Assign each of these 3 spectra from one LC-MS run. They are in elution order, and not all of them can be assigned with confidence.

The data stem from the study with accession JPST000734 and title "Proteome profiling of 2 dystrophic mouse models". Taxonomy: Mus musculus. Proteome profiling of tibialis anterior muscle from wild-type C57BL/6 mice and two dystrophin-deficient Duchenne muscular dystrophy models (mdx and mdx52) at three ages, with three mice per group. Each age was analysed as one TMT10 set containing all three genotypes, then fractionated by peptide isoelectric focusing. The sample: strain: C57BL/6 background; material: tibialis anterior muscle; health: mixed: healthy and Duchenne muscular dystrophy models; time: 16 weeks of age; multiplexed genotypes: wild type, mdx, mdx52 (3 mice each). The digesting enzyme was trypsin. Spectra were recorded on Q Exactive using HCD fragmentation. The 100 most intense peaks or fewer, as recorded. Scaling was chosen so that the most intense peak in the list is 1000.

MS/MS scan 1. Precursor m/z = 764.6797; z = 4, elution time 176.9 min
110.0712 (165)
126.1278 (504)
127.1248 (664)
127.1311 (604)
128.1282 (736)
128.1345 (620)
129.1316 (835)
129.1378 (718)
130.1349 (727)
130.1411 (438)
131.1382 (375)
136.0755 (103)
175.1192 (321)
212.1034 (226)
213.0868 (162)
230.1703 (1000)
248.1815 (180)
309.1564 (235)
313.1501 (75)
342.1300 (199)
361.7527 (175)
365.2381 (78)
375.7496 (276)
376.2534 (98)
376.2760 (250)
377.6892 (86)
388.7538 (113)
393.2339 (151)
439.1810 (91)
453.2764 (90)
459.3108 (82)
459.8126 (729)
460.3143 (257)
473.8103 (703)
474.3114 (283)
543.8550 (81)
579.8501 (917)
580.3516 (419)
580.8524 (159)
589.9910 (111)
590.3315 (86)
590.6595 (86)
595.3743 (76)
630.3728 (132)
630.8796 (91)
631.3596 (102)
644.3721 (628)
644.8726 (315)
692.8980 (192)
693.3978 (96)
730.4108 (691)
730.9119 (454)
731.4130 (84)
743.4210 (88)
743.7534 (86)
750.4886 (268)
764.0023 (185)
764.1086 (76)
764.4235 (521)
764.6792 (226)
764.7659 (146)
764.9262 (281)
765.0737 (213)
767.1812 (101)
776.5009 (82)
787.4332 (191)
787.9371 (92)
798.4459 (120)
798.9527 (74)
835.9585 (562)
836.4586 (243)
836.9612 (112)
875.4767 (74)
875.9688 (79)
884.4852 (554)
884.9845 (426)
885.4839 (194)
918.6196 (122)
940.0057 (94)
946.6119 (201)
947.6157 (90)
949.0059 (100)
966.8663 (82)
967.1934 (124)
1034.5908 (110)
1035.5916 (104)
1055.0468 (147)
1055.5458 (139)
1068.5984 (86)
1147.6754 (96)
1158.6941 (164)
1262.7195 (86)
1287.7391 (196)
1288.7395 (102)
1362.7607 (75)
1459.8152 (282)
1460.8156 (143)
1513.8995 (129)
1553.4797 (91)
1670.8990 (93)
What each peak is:
- y1 +R, 175.1192
- y4 +MLK[TMT6plex], 776.5009
- y4(2+), 388.7538
- y5(2+) +E, 453.2764
- y6 +E, 1034.5908
- y7 +I, 1147.6754
- y8(2+) +N, 631.3596
- y9 +T, 1362.7607
- y10 +P, 1459.8152
- y10(2+), 730.4108
- y11(2+) +N, 787.4332
- y12 +P, 1670.8990
- y12(2+), 835.9585
- y13(2+) +P, 884.4852
- y13(3+), 589.9910
- y14(2+) +E, 949.0059
- y16(2+) +PD, 1055.0468
- b1 +[TMT6plex]-Y, 393.2339
- b2 +K[TMT6plex], 750.4886
- b2(2+), 375.7496
- b4 +PV, 946.6119
- b4(2+), 473.8103
- b6 +PD, 1158.6941
- b6(2+), 579.8501
- b7 +E, 1287.7391
- b7(2+), 644.3721
- b8(2+) +P, 692.8980
- b10(2+) +PN, 798.4459
- y13-H2O(2+), 875.4767
- y14-H2O(2+), 940.0057
- a1, 365.2381
- a4, 918.6196
- prec(4+), 764.4235
- internal PN, 212.1034
- internal PD, 213.0868
- internal PPN, 309.1564
- internal NPT, 313.1501
- internal PDE, 342.1300
- internal PDEP, 439.1810
- imm(Y), 136.0755
- intact tag, 230.1703
- tag reporter, 126.1278
- tag reporter, 127.1248
- tag reporter, 127.1311
- tag reporter, 128.1282
- tag reporter, 128.1345
- tag reporter, 129.1316
- tag reporter, 129.1378
- tag reporter, 130.1349
- tag reporter, 130.1411
- tag reporter, 131.1382
- b2(2+) 13C, 376.2534
- b4(2+) 13C, 474.3114
- b6(2+) 13C, 580.3516
- b6(2+) 13C2, 580.8524
- y13(3+) 13C, 590.3315
- y13(3+) 13C2, 590.6595
- b7(2+) 13C, 644.8726
- b8(2+) 13C, 693.3978
- y10(2+) 13C, 730.9119
- y10(2+) 13C2, 731.4130
- prec(4+) 13C, 764.6792
- prec(4+) 13C2, 764.9262
- y11(2+) 13C, 787.9371
- b10(2+) 13C, 798.9527
- y12(2+) 13C, 836.4586
- y12(2+) 13C2, 836.9612
- y13-H2O(2+) 13C, 875.9688
- y13(2+) 13C, 884.9845
- y13(2+) 13C2, 885.4839
- b4 13C, 947.6157
- y6 13C, 1035.5916
- y16(2+) 13C, 1055.5458
- b7 13C, 1288.7395
- y10 13C, 1460.8156
Peptide call: [TMT6plex]-YK[TMT6plex]PVPDEPPNPTNIEEMLK[TMT6plex]R at M+1 0.99
Elemental formula: C129[13C]12H227N30[15N]3O39S

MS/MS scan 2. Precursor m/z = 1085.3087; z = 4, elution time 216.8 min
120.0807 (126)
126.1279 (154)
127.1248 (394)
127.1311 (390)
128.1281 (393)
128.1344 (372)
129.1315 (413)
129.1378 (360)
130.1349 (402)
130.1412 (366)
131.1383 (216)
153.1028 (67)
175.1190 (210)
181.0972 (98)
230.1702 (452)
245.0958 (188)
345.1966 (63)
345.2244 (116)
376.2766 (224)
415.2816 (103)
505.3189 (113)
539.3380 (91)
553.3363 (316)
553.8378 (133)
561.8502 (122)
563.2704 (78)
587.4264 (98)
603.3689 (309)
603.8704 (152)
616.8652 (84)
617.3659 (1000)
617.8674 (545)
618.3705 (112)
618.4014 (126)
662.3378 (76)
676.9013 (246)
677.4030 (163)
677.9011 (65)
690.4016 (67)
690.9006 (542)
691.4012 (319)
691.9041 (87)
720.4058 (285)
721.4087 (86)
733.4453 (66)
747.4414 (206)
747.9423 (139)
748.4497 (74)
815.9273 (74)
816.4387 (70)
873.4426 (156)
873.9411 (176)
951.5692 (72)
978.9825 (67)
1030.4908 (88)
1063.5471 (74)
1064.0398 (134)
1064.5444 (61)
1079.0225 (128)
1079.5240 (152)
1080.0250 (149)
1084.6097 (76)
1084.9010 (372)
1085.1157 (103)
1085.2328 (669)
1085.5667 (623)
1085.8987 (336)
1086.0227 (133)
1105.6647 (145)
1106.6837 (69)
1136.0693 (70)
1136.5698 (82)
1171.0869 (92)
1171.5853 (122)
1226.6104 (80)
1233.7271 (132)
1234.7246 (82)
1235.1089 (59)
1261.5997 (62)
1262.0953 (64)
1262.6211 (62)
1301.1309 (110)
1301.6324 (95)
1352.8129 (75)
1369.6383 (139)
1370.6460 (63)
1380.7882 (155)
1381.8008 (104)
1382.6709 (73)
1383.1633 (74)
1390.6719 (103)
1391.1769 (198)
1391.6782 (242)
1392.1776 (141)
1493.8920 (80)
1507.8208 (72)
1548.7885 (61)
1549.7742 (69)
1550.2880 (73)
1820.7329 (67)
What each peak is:
- y1 +R, 175.1190
- y3 +GL, 345.2244
- y6 +FVE, 720.4058
- y12, 1369.6383
- y17(2+), 1079.0225
- y19(2+) +AI, 1171.0869
- y20(2+) +Q, 1235.1089
- b1 +[TMT6plex]-K[TMT6plex], 587.4264
- b3(2+) +IE, 415.2816
- b5 +FE, 1105.6647
- b5(2+), 553.3363
- b6 +Q, 1233.7271
- b6(2+), 617.3659
- b7 +F, 1380.7882
- b7(2+), 690.9006
- b8 +L, 1493.8920
- b8(2+), 747.4414
- y20-NH3(2+), 1226.6104
- a7, 1352.8129
- internal PM[Oxidation], 245.0958
- imm(F), 120.0807
- intact tag, 230.1702
- tag reporter, 126.1279
- tag reporter, 127.1248
- tag reporter, 127.1311
- tag reporter, 128.1281
- tag reporter, 128.1344
- tag reporter, 129.1315
- tag reporter, 129.1378
- tag reporter, 130.1349
- tag reporter, 130.1412
- tag reporter, 131.1383
- b5(2+) 13C, 553.8378
- b6(2+) 13C, 617.8674
- b6(2+) 13C2, 618.3705
- b7(2+) 13C, 691.4012
- b7(2+) 13C2, 691.9041
- y6 13C, 721.4087
- b8(2+) 13C, 747.9423
- b8(2+) 13C2, 748.4497
- y17(2+) 13C, 1079.5240
- y17(2+) 13C2, 1080.0250
- b5 13C, 1106.6837
- y19(2+) 13C, 1171.5853
- b6 13C, 1234.7246
- y12 13C, 1370.6460
- b7 13C, 1381.8008
Peptide call: [TMT6plex]-K[TMT6plex]IEFEQFLPM[Oxidation]MQAISNNK[TMT6plex]DQGGYEDFVEGLR at M+1 0.50; alternatively [TMT6plex]-K[TMT6plex]IEFEQFLPM[Oxidation]MQ[Deamidated]AISNNK[TMT6plex]DQGGYEDFVEGLR 0.25

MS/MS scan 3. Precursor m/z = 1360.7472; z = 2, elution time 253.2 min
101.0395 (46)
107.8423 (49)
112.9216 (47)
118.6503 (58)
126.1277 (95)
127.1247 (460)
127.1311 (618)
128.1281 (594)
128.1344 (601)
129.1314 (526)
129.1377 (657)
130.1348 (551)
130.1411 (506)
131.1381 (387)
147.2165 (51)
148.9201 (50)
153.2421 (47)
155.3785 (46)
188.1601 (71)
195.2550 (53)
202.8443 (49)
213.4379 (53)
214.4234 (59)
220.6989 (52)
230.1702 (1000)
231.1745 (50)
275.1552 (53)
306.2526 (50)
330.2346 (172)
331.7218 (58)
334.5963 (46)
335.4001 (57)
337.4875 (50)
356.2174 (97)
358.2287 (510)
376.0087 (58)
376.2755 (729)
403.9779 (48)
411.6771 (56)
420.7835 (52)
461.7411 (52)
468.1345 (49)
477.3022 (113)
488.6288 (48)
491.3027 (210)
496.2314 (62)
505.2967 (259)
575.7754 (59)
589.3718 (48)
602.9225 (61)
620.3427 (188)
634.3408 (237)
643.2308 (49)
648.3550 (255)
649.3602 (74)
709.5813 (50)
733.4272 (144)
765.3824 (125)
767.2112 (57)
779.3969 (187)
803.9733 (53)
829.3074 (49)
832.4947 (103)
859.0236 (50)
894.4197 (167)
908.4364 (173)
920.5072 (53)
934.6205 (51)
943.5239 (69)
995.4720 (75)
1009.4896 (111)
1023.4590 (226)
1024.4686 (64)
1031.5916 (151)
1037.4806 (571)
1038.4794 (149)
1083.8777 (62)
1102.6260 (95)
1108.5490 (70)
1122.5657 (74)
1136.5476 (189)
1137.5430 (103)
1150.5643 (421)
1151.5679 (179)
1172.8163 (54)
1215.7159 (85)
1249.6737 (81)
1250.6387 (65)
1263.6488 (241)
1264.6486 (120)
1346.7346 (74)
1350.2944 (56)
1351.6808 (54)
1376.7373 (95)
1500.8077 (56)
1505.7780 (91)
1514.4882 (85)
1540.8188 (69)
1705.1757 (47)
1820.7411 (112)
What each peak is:
- y1 +K[TMT6plex], 376.2755
- y2 +D, 491.3027
- y3 +E, 620.3427
- y4 +L, 733.4272
- y5 +V, 832.4947
- y7 +AQ, 1031.5916
- y8 +A, 1102.6260
- y9 +L, 1215.7159
- b1 +[TMT6plex]-Q, 358.2287
- b2 +F, 505.2967
- b3 +E[Methyl], 648.3550
- b4 +M, 779.3969
- b5 +E, 908.4364
- b6 +E, 1037.4806
- b7 +L, 1150.5643
- b8 +I, 1263.6488
- b9 +L, 1376.7373
- b10 +E, 1505.7780
- y6-NH3, 943.5239
- a1, 330.2346
- a2, 477.3022
- a6, 1009.4896
- a7, 1122.5657
- internal ELI, 356.2174
- intact tag, 230.1702
- tag reporter, 126.1277
- tag reporter, 127.1247
- tag reporter, 127.1311
- tag reporter, 128.1281
- tag reporter, 128.1344
- tag reporter, 129.1314
- tag reporter, 129.1377
- tag reporter, 130.1348
- tag reporter, 130.1411
- tag reporter, 131.1381
- intact tag 13C, 231.1745
- b3 13C, 649.3602
- b6 13C, 1038.4794
- b7 13C, 1151.5679
- b8 13C, 1264.6486
Peptide call: [TMT6plex]-QFE[Methyl]MEELILELAAQVLEDK[TMT6plex] 0.30; alternatively [TMT6plex]-QFEME[Methyl]ELILELAAQVLEDK[TMT6plex] 0.30; alternatively [TMT6plex]-QFEMEE[Methyl]LILELAAQVLEDK[TMT6plex] 0.30
Positional isomers that this scan does not fully resolve.